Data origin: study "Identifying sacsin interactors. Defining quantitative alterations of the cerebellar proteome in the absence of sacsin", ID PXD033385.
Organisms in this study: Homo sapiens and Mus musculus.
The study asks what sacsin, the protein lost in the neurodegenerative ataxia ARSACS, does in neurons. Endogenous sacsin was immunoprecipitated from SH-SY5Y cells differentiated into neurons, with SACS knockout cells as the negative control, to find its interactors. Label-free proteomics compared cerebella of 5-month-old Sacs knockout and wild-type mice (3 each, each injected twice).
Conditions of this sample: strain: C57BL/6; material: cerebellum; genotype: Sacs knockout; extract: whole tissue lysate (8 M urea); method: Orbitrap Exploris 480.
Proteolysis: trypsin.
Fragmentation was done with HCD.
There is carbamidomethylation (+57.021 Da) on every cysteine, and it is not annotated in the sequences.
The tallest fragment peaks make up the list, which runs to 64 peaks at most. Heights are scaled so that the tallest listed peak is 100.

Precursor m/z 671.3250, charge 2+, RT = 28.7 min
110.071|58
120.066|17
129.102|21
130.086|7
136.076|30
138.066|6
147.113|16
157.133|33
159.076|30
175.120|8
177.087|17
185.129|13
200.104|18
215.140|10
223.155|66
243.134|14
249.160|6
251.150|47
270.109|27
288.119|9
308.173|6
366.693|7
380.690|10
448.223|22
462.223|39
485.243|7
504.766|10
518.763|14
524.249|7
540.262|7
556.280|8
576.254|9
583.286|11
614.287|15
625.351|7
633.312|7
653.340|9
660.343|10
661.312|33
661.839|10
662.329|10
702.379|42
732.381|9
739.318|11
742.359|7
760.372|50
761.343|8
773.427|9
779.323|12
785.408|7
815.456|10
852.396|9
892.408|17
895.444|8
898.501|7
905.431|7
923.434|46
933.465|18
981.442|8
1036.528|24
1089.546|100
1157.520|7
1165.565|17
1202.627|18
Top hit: ALSDHHVYLEGT, probability 99%
Chemical formula: C59H88N16O20 | Theoretical neutral mass: 1340.6361 Da | Precursor mass error: -0.5 ppm | Share of listed intensity explained: 46% | Backbone bonds with an ion: 8 of 11 | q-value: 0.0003 | Termini: one end was not made by the enzyme | Order not fixed by the main ion series: A1-L2, S3-H5
Explained peaks:
110.071|58 "immonium H"
120.066|17 "y1"
129.102|21 "unknown"
130.086|7 "unknown"
136.076|30 "immonium Y"
138.066|6 "unknown"
147.113|16 "unknown"
157.133|33 "a2"
159.076|30 "y2-H2O"
175.120|8 "unknown"
177.087|17 "y2"
185.129|13 "b2"
200.104|18 "unknown"
215.140|10 "internal LE-CO"
223.155|66 "unknown"
243.134|14 "internal LE"
249.160|6 "unknown"
251.150|47 "unknown"
270.109|27 "unknown"
288.119|9 "y3-H2O"
308.173|6 "unknown"
366.693|7 "unknown"
380.690|10 "b7^2+"
448.223|22 "unknown"
462.223|39 "b8^2+"
485.243|7 "unknown"
504.766|10 "unknown"
518.763|14 "b9^2+"
524.249|7 "b5"
540.262|7 "unknown"
556.280|8 "unknown"
576.254|9 "unknown"
583.286|11 "b10^2+"
614.287|15 "unknown"
625.351|7 "unknown"
633.312|7 "a6"
653.340|9 "unknown"
660.343|10 "unknown"
661.312|33 "b6"
661.839|10 "unknown"
662.329|10 "precursor-H2O^2+"
702.379|42 "unknown"
732.381|9 "a7"
739.318|11 "unknown"
742.359|7 "b7-H2O"
760.372|50 "b7"
761.343|8 "unknown"
773.427|9 "unknown"
779.323|12 "unknown"
785.408|7 "unknown"
815.456|10 "unknown"
852.396|9 "unknown"
892.408|17 "unknown"
895.444|8 "a8"
898.501|7 "unknown"
905.431|7 "b8-H2O"
923.434|46 "b8"
933.465|18 "unknown"
981.442|8 "unknown"
1036.528|24 "b9"
1089.546|100 "unknown"
1157.520|7 "y10"
1165.565|17 "b10"
1202.627|18 "unknown"